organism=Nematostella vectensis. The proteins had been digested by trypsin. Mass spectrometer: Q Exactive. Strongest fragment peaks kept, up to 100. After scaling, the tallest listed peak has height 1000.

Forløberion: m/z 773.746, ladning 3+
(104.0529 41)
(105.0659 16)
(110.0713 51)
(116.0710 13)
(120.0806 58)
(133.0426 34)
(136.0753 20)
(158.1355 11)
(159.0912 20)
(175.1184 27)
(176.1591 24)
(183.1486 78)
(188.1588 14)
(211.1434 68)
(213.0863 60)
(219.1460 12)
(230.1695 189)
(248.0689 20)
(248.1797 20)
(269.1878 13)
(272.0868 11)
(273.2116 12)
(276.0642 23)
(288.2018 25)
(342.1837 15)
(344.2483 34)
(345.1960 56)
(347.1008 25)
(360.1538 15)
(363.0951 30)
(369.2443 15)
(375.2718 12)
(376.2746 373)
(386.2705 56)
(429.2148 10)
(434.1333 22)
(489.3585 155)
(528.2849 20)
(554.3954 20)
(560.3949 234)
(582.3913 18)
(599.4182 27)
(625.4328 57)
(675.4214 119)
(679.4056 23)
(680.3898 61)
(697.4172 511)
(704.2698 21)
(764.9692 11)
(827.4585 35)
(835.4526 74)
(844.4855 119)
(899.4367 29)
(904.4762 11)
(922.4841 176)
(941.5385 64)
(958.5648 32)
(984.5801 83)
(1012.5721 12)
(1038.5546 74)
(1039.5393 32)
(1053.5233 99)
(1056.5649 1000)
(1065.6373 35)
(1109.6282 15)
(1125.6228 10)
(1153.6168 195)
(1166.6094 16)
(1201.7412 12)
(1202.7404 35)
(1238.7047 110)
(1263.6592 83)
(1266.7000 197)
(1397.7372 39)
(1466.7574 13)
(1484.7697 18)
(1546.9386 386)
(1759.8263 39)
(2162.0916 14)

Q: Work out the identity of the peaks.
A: M immonium at 104.0529, F immonium at 120.0806, C(cam) immonium at 133.0426, PL-CO internal at 183.1486, PL internal at 211.1434, PD internal at 213.0863, tag ion at 230.1695, SC[Carbamidomethyl] internal at 248.0689, C[Carbamidomethyl]D internal at 276.0642, PLM internal at 342.1837, C[Carbamidomethyl]DA internal at 347.1008, DFP internal at 360.1538, SC[Carbamidomethyl]D internal at 363.0951, y1 at 376.2746, b1 at 386.2705, PLMS internal at 429.2148, SC[Carbamidomethyl]DA internal at 434.1333, y2 at 489.3585, a3 at 554.3954, y3 at 560.3949, b3 at 582.3913, y4 at 675.4214, b4-H2O at 679.4056, b4-NH3 at 680.3898, b4 at 697.4172, PLMSC[Carbamidomethyl]D internal at 704.2698, b5-NH3 at 827.4585, y5 at 835.4526, b5 at 844.4855, y6-H2O at 904.4762, y6 at 922.4841, b6 at 941.5385, b7-H2O at 1038.5546, b7-NH3 at 1039.5393, y7 at 1053.5233, b7 at 1056.5649, a8 at 1125.6228, b8 at 1153.6168, y8 at 1166.6094, a9 at 1238.7047, y9 at 1263.6592, b9 at 1266.7000, b10 at 1397.7372, b11-H2O at 1466.7574, b11 at 1484.7697, b13 at 1759.8263

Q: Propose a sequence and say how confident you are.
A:
1) [TMT6plex]-RPVDFPDPLMSC[Carbamidomethyl]DAIK[TMT6plex] (confidence 99%)